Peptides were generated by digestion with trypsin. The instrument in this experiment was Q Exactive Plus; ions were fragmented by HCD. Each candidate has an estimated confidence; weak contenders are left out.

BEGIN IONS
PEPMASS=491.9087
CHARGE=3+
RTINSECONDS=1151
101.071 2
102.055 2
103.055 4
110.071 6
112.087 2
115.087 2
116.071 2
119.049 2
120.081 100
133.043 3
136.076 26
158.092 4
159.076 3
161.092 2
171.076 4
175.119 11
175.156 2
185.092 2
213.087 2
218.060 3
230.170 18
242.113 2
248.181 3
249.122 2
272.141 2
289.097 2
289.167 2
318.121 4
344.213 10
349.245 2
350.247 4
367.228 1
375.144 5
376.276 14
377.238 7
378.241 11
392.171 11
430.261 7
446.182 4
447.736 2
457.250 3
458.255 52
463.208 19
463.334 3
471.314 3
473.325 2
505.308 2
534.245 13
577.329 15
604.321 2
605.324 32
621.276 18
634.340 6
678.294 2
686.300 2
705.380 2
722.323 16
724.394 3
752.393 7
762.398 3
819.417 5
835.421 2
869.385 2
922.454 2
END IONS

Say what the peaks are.
175.119 [y1 +R] | 392.171 [y3 +GC[Carbamidomethyl]] | 463.208 [y4 +A] | 534.245 [y5 +A] | 621.276 [y6 +S] | 722.323 [y7 +T] | 869.385 [y8 +F] | 344.213 [b1 +[TMT6plex]-N] | 458.255 [b2 +N] | 605.324 [b3 +F] | 752.393 [b4 +F] | 158.092 [y1-NH3] | 318.121 [y2-NH3] | 375.144 [y3-NH3] | 446.182 [y4-NH3] | 922.454 [b6-H2O] | 430.261 [a2] | 577.329 [a3] | 724.394 [a4] | 159.076 [internal SA] | 218.060 [internal GC[Carbamidomethyl]] | 249.122 [internal FT] | 289.097 [internal AGC[Carbamidomethyl]] | 112.087 [immonium R-NH3] | 120.081 [immonium F] | 133.043 [immonium C(cam)] | 230.170 [cleaved tag]

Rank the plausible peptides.
[TMT6plex]-NNFFTSAAGC[Carbamidomethyl]R
Confidence: 0.99

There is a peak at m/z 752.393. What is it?
The signal at m/z 752.393 corresponds to b4, namely the first 4 residues (NNFF), charge 1+.

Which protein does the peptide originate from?
Collagen alpha-3(VI) chain (COL6A3, P15989), residues 533 to 543.